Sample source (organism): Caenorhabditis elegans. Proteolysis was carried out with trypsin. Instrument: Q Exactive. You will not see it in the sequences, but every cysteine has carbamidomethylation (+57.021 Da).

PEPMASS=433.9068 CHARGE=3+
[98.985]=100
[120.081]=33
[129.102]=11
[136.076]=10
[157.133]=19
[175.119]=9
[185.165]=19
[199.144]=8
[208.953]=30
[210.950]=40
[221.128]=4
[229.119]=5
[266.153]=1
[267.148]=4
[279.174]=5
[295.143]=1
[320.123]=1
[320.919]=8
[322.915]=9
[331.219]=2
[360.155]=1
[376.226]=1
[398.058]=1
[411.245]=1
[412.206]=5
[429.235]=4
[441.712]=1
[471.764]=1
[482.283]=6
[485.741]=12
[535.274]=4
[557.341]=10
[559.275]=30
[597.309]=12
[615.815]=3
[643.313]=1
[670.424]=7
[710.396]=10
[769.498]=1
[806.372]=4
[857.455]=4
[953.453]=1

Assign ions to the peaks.
120.081 [Imm-F], 175.119 [y1], 185.165 [a2], 411.245 [y3], 429.235 [y7++], 482.283 [y4], 535.274 [y9-H2O++], 597.309 [y5], 710.396 [y6], 857.455 [y7]

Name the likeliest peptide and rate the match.
1. IVETFLDAHVR (prob. 99%)